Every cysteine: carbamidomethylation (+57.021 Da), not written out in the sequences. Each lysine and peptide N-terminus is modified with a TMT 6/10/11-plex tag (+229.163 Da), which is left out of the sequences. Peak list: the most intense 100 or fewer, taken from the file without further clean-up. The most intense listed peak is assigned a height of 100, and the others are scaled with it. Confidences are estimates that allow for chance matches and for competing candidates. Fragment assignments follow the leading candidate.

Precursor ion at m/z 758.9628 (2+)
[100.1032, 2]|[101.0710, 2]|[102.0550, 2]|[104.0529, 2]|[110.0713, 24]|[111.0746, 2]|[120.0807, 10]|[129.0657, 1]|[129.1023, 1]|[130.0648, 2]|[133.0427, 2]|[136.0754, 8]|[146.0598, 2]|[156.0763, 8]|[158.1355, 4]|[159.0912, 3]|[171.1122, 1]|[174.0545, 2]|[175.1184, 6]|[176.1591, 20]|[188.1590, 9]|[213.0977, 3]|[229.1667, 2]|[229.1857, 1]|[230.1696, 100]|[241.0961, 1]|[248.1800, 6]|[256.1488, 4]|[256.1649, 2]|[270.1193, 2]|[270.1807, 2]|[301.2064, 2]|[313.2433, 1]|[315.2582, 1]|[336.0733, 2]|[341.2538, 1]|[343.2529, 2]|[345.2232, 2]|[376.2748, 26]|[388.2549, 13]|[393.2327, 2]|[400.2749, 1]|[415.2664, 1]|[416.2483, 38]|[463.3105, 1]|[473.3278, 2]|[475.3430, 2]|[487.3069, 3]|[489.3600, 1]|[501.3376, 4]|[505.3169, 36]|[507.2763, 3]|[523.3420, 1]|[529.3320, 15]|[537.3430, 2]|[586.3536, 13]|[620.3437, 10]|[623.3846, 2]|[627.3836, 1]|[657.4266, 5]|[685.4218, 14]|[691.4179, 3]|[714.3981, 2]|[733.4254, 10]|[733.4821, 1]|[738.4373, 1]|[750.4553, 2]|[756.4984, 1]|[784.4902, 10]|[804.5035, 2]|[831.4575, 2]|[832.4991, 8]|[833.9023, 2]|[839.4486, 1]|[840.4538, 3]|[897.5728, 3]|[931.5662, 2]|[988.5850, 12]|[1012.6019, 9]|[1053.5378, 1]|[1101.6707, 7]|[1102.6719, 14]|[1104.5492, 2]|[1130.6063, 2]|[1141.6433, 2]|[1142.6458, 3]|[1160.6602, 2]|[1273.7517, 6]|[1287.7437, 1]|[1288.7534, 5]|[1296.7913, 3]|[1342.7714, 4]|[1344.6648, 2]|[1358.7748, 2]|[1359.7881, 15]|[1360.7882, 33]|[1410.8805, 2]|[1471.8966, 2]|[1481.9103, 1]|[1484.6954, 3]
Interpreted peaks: y1 = 376.2748 | y2 = 505.3169 | y3 = 620.3437 | y4 = 733.4254 | y5 = 832.4991 | y6 = 931.5662 | y7 = 988.5850 | y8 = 1101.6707 | b1 = 416.2483 | b2 = 529.3320 | b3 = 586.3536 | b4 = 685.4218 | b5 = 784.4902 | b6 = 897.5728 | b7 = 1012.6019 | b8 = 1141.6433 | y2-H2O = 487.3069 | a1 = 388.2549 | a2 = 501.3376 | a4 = 657.4266 | a5 = 756.4984 | GVV internal = 256.1649 | IGV internal = 270.1807 | immonium E = 102.0550 | immonium W = 159.0912 | tag ion = 230.1696
Candidate: WIGVVLDEK
Match probability: 0.99
Mods: only the fixed ones | Molecular formula: C66[13C]8H119N13[15N]2O18 | Error: +2.9 ppm | Explained intensity: 55% | Backbone bonds with an ion: 8 of 8 | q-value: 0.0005 | Protein: Dynactin subunit 1 (NEMVEDRAFT_v1g81224, A7RGS4) | Species: Nematostella vectensis | Measured neutral mass: 1515.911 Da | Stretches of unproven order: none

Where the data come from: Source species: Nematostella vectensis. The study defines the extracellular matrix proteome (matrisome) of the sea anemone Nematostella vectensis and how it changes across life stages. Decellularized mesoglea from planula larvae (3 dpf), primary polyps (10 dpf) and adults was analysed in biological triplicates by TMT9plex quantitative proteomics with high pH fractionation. Conditions of this sample: material: decellularized mesoglea (extracellular matrix). The protease here was trypsin. The data come from Q Exactive.